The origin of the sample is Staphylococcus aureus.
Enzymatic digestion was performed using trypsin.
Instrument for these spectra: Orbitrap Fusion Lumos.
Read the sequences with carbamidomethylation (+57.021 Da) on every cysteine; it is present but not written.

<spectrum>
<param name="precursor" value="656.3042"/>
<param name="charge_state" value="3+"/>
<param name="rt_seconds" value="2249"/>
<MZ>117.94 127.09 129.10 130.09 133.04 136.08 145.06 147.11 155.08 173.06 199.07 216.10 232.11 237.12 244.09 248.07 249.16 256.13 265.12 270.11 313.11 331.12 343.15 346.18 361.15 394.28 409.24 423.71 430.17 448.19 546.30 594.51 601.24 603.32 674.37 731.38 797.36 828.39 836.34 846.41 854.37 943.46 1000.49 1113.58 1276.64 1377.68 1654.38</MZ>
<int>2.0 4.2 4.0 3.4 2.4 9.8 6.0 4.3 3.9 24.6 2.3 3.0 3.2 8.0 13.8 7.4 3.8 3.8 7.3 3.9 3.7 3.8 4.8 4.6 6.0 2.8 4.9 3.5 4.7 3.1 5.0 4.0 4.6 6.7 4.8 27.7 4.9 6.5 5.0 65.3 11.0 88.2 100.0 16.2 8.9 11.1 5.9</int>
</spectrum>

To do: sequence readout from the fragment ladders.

The precursor appears at m/z 656.3042 with charge 3+; its neutral mass is 1965.891 Da.

y series, reading in from the C-terminus, initial value water plus a proton (19.018):
y1 147.11: +128.09 = K
y3 409.24: +262.13 = a gap (could be V + Y, in either order)
y4 546.30: +137.06 = H
y5 603.32: +57.02 = G
y6 674.37: +71.05 = A
y7 731.38: +57.01 = G
y8 846.41: +115.03 = tentatively D
y9 943.46: +97.05 = P
y10 1000.49: +57.03 = G
y11 1113.58: +113.09 = L/I
y12 1276.64: +163.06 = Y
y13 1377.68: +101.04 = T
MH+ minus the last y ion: 589.22 = a gap that this step does not resolve

We read the b series from the N-terminus, starting from a proton (1.007):
b2 173.06: +172.05 = a gap (could be D + G, in either order)
b3 244.09: +71.03 = A
b4 331.12: +87.03 = S

Across the two ladders, b 331.12 to the complement of y 1377.68: 259.11 = a gap (could be C(+57.02) + V, or M + Q, in either order)

From these steps alone: <172.05>AS<259.11>TYLGP<115.03>GAGH<262.13>K. Any L could be I.

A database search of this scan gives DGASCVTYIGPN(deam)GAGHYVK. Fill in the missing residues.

- DG: calculated 172.048, observed 172.05
- C(cam)V: calculated 259.099, observed 259.11
- N(deam): calculated 115.027, observed 115.03
- YV: calculated 262.132, observed 262.13
The peptide's calculated mass is 1965.889 Da.

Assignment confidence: very high
Peak labels: int(GP-CO) (127.09) | y1-H2O+ (129.10) | y1-NH3+ (130.09) | immonium C(cam) (133.04) | immonium Y (136.08) | a2+ (145.06) | y1+ (147.11) | int(GP) (155.08) | b2+ (173.06) | a3+ (216.10) | int(TY-CO) (237.12) | b3+ (244.09) | int(SC) (248.07) | int(TY) (265.12) | int(GPN(deam)) (270.11) | b4-H2O+ (313.11) | b4+ (331.12) | int(CVT-H2O) (343.15) | int(CVT) (361.15) | y3+ (409.24) | y8++ (423.71) | int(SCVT) (448.19) | y4+ (546.30) | y5+ (603.32) | y6+ (674.37) | y7+ (731.38) | b8-H2O+ (836.34) | y8+ (846.41) | y9+ (943.46) | y10+ (1000.49) | y11+ (1113.58) | y12+ (1276.64) | y13+ (1377.68)